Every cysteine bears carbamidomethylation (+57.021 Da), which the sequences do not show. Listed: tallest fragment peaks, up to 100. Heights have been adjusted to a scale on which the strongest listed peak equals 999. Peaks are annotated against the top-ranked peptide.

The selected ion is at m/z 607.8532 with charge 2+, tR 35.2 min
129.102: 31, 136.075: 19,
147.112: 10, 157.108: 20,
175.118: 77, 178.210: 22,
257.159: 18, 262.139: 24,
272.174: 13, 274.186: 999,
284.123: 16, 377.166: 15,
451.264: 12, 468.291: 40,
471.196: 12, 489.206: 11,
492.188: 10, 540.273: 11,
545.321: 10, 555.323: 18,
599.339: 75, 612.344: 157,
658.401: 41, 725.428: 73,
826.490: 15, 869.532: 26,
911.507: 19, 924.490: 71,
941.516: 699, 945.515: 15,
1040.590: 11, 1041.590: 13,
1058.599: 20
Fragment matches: {"175.118": "y1", "274.186": "y2", "945.515": "y9", "1058.599": "y10", "545.321": "b5", "658.401": "b6", "826.490": "b8", "941.516": "b9", "1040.590": "b10", "157.108": "y1-H2O", "257.159": "y2-NH3", "540.273": "y5-NH3", "924.490": "b9-NH3", "599.339": "precursor-NH3(2+)", "284.123": "int. PAD", "1041.590": "b10 13C"}
Top hit: RLAGFLPADVR
Confidence in the match: very high, 99%
Precursor error: -1.1 ppm; Matched intensity: 81%; Cleavages seen: 7 of 10; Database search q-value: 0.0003; Source protein: tRNA pseudouridine synthase A (truA, I7FGI9); Location: 112-122; Measured neutral mass: 1213.692 Da; Residues the ladder does not order: A3-F5, P7-A8
Looks chimeric with: AGSSWLGSPPVR (2+), giving y4 468.291, b5 489.206, y5 555.323, y6 612.344, y7 725.428, y8 911.507

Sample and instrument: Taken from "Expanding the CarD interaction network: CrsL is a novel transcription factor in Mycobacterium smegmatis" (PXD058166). Taxon: Mycolicibacterium smegmatis. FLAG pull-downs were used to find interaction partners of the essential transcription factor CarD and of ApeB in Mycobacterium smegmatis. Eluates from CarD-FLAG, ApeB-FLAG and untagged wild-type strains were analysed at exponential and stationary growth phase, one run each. Recorded for this sample: material: cells; genotype: wild type (untagged); time: stationary phase (24 h); medium: Middlebrook 7H9 with 0.2% glycerol and 0.05% Tween 80; extract: anti-FLAG immunoprecipitation eluate. Protein cleavage by trypsin. The instrument was Orbitrap Fusion Lumos, and the fragmentation method was HCD.